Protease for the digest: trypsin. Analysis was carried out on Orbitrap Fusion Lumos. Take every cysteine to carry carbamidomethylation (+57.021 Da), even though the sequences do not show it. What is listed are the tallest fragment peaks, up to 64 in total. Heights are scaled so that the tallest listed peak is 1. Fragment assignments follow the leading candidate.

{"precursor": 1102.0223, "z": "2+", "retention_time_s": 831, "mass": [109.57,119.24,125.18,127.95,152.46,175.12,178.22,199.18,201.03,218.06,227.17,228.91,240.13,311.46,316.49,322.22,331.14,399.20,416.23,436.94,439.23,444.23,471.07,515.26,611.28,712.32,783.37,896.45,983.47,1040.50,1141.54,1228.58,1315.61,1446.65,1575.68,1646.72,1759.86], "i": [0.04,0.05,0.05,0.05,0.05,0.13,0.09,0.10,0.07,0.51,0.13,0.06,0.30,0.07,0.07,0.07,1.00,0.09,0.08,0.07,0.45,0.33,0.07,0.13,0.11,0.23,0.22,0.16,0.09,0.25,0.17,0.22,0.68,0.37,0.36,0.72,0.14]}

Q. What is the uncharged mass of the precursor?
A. M = (m/z − 1.00728) × 2 = 2202.030 Da.

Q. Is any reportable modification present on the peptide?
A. None.

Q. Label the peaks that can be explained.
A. 175.12 -> y1 +R; 439.23 -> y3 +YT; 611.28 -> y5 +GD; 712.32 -> y6 +T; 783.37 -> y7 +A; 896.45 -> y8 +L; 983.47 -> y9 +S; 1040.50 -> y10 +G; 1141.54 -> y11 +T; 1228.58 -> y12 +S; 1315.61 -> y13 +S; 1446.65 -> y14 +M; 1575.68 -> y15 +E; 1646.72 -> y16 +A; 218.06 -> b2 +GC; 331.14 -> b3 +L; 444.23 -> b4 +L; 416.23 -> a4; 199.18 -> internal LL-CO; 227.17 -> internal LL

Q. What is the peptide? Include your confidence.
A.
1. GCLLIAEMSSTGSLATGDYTR, firm

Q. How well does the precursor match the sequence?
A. The calculated m/z equals 1102.0221; accordingly, the error equals +0.2 ppm.